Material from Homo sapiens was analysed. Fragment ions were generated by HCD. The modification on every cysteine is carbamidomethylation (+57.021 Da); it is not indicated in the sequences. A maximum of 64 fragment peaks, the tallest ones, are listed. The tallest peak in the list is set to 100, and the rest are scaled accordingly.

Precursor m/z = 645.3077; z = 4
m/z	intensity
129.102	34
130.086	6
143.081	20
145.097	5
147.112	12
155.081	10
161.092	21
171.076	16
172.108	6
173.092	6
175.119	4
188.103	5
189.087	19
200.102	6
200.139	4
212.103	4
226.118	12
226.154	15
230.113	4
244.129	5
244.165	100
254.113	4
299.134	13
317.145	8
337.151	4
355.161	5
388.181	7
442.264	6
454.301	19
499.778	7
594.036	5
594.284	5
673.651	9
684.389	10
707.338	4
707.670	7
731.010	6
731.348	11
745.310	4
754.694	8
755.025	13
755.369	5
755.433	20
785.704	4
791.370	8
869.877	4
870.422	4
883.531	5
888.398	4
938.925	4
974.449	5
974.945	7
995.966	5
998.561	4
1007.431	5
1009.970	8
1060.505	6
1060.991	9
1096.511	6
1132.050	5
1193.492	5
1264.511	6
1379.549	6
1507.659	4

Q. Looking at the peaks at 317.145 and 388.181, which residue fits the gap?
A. The step is 71.036; alanine (A) has residue mass 71.037 and matches it.

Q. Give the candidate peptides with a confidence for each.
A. STQAATASSRN[+0.9840]SCAADDKATEPLPK - almost certain, 99%

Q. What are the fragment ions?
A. 129.102 (y1-H2O), 130.086 (y1-NH3), 143.081 (AA internal), 145.097 (AT-CO internal), 147.112 (y1), 155.081 (AT-H2O internal), 161.092 (a2), 171.076 (b2-H2O), 172.108 (QA-CO internal), 173.092 (AT internal), 189.087 (b2), 200.102 (QA internal), 200.139 (KA internal), 212.103 (TQ-H2O internal), 226.154 (y2-H2O), 230.113 (TQ internal), 244.129 (DK internal), 244.165 (y2), 299.134 (b3-H2O), 317.145 (b3), 388.181 (b4), 442.264 (y8++), 454.301 (y4), 499.778 (y9++), 673.651 (y19+++), 684.389 (y6), 707.338 (y20+++), 707.670 (y20+++ isotope), 731.010 (y21+++), 731.348 (y21+++ isotope), 754.694 (y22+++), 755.025 (y22+++ isotope), 755.433 (y7), 883.531 (y8), 974.449 (y18++), 974.945 (y18++ isotope), 998.561 (y9), 1009.970 (y19++), 1060.505 (y20++)

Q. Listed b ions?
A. b2, b3 and b4.

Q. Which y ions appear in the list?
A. y1, y2, y4, y6, y7, y8, y9, y18, y19, y20, y21 and y22.

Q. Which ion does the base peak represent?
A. m/z 244.165 corresponds to y2, i.e. the last 2 residues (PK), charge 1+.